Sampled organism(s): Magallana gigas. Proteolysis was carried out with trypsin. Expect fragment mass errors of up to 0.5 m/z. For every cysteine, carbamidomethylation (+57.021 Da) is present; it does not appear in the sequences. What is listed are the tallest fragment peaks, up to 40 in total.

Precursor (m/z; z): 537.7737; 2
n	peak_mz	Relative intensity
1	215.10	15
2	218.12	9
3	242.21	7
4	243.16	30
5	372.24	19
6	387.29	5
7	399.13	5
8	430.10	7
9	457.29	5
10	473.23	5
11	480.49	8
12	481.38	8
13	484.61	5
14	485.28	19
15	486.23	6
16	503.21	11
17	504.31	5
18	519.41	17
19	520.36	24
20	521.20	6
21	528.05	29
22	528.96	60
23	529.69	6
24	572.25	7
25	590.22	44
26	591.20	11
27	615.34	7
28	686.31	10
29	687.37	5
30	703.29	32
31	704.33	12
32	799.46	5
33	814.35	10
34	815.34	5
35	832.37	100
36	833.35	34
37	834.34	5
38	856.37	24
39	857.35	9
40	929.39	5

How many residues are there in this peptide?
9 residues in total.

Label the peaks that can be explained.
y4 at 503.21, y5 +S at 590.22, y6 +L at 703.29, y7 +E at 832.37, b2 +LE at 243.16, b4 +EL at 485.28, b6 +SN at 686.31, b7 +Q at 814.35, a2 at 215.10, a4 at 457.29, b3 or y3-NH3 at 372.24, precursor-H2O^2+ at 528.96, y5 iso1 at 591.20, b6 iso1 at 687.37, y6 iso1 at 704.33, y7 iso1 at 833.35

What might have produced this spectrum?
LEELSNQNK, probability 0.99